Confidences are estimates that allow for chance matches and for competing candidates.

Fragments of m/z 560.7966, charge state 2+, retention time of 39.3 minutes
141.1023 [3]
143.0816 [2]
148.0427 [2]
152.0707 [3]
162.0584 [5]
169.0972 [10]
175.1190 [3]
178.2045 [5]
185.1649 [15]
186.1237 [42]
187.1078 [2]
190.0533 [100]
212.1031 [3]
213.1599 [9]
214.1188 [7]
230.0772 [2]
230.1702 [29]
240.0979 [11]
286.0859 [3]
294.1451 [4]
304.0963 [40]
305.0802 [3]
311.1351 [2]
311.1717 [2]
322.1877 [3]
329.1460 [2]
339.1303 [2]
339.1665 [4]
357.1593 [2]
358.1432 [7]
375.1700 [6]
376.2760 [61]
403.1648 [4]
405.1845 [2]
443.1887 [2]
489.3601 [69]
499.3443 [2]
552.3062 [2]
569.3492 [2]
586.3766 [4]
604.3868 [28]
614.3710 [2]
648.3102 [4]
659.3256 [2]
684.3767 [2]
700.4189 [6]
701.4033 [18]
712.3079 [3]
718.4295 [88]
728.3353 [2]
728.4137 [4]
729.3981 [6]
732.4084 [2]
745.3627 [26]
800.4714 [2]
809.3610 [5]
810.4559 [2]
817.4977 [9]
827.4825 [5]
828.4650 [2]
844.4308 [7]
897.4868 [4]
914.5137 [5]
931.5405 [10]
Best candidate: (+42.01)-M(+15.99)NVNDLK(+229.16)
Assignment confidence: very strong
Mods: acetylation on the N-terminus, oxidation on M1 and a TMT 6/10/11-plex tag on K7 | Mass error: -0.9 ppm | Intensity explained: 77% | Bonds covered: 6 of 6 | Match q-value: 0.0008 | Protein match: UDP-N-acetylhexosamine pyrophosphorylase (Uap1, Q91YN5) | Species: Mus musculus | Neutral mass: 1119.579 Da | Residues whose order the peaks leave open: none
Labelled peaks: 162.0584 [a1], 186.1237 [internal-NV-CO], 190.0533 [b1], 214.1188 [internal-NV], 230.0772 [internal-ND], 230.1702 [whole tag], 240.0979 [b2-CH4SO], 286.0859 [b2-H2O], 304.0963 [b2], 329.1460 [internal-VND], 339.1665 [b3-CH4SO], 375.1700 [a3], 376.2760 [y1], 403.1648 [b3], 443.1887 [internal-NVND], 489.3601 [y2], 586.3766 [y3-H2O], 604.3868 [y3], 700.4189 [y4-H2O], 701.4033 [y4-NH3], 718.4295 [y4], 800.4714 [y5-NH3], 817.4977 [y5], 914.5137 [y6-NH3], 931.5405 [y6]

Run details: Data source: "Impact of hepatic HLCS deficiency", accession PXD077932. The sample comes from Mus musculus. Protease for the digest: trypsin. Acquisition: HCD on Orbitrap Fusion Lumos.